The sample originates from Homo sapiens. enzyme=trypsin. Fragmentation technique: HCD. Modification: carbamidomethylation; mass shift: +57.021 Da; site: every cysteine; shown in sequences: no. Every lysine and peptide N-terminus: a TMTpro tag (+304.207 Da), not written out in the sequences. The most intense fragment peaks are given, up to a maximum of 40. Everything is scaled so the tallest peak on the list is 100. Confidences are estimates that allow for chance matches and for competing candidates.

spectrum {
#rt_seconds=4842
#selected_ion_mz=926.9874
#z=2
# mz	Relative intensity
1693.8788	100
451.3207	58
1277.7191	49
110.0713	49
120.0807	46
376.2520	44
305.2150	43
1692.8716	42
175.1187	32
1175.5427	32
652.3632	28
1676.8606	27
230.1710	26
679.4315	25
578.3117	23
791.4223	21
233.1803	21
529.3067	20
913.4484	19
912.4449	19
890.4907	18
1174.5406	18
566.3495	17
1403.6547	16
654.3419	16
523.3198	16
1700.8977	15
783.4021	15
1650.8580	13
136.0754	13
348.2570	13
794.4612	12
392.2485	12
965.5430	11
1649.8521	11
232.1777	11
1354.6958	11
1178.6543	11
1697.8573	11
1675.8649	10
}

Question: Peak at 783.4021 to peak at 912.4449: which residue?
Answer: Delta = 129.0428; match: glutamate (E) (residue mass 129.0426).

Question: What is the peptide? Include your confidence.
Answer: AFEMEFDLDK [99%]

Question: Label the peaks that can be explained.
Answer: 451.3207 [y1] | 120.0807 [Imm-F] | 376.2520 [b1] | 305.2150 [tag ion] | 652.3632 [b3] | 679.4315 [y3] | 913.4484 [b5 M+1] | 912.4449 [b5] | 1174.5406 [b7] | 566.3495 [y2] | 523.3198 [b2] | 783.4021 [b4] | 348.2570 [a1] | 794.4612 [y4]